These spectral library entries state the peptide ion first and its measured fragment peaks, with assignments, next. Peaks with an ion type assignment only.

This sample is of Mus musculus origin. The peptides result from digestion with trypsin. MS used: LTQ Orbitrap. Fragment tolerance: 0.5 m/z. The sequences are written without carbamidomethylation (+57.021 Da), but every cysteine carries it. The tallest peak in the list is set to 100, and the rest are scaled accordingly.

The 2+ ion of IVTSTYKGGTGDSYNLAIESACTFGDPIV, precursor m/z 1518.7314
1066.24 → 26 "y10"
1067.36 → 10 "y10 iso1"
1180.40 → 20 "b12"
1181.47 → 15 "b12 iso1"
1195.45 → 40 "y11"
1196.38 → 16 "y11 iso1"
1355.45 → 100 "b26^2+"
1379.30 → 28 "y13"
1380.36 → 15 "y13 iso1"
1412.51 → 10 "b14-H2O or y27^2+"
1460.42 → 85 "b28^2+"
1492.30 → 16 "y14"
1544.46 → 15 "b15"
1606.39 → 10 "y15"
1728.55 → 35 "b17"
1856.49 → 8 "y17"
1857.62 → 8 "y17 iso1"
1970.84 → 42 "b19"
Probability correct: 99%

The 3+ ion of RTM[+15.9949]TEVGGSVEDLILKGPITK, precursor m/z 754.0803
458.48 → 18 "y4"
497.39 → 13 "y5-H2O"
515.31 → 100 "y5"
516.41 → 24 "y5 iso1"
635.37 → 14 "b5"
639.64 → 40 "b12^2+"
643.51 → 41 "y6"
687.65 → 44 "b13-H2O^2+"
696.69 → 49 "b13^2+"
734.51 → 38 "b6"
735.80 → 31 "y14^2+"
743.92 → 24 "b14-H2O^2+"
851.78 → 24 "y8-H2O"
852.77 → 15 "y8-H2O iso1"
893.09 → 17 "b17-H2O^2+"
902.01 → 15 "b17^2+"
917.52 → 15 "b9-H2O"
935.50 → 23 "b9"
950.53 → 20 "b18^2+"
1007.39 → 13 "b19^2+"
1034.66 → 17 "b10"
1097.77 → 16 "y10"
1278.53 → 36 "b12"
1279.69 → 18 "b12 iso1"
1391.55 → 18 "b13"
1504.81 → 28 "b14"
1505.78 → 15 "b14 iso1"
1617.93 → 27 "b15"
Probability correct: 99%

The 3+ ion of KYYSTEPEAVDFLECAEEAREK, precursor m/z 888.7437
437.28 → 5 "b3-H2O"
503.43 → 9 "y4"
643.18 → 14 "b5"
644.09 → 5 "b5 iso1"
691.26 → 14 "y11^2+"
761.48 → 6 "y6"
772.43 → 15 "b13^2+ or b6"
832.40 → 7 "y7"
947.33 → 100 "y16^2+"
992.45 → 14 "y8"
993.44 → 7 "y8 iso1"
1002.53 → 8 "y17-H2O^2+"
1011.44 → 7 "y17^2+"
1061.94 → 12 "y18^2+"
1081.35 → 5 "b18^2+"
1105.78 → 60 "y19^2+"
1121.55 → 9 "y9"
1187.05 → 86 "y20^2+"
1234.71 → 5 "y10"
1259.48 → 10 "b21^2+ or y21-H2O^2+"
1268.57 → 66 "y21^2+"
1283.49 → 9 "b11"
1381.46 → 10 "y11"
1382.59 → 8 "y11 iso1"
1496.60 → 6 "y12"
Probability correct: 99%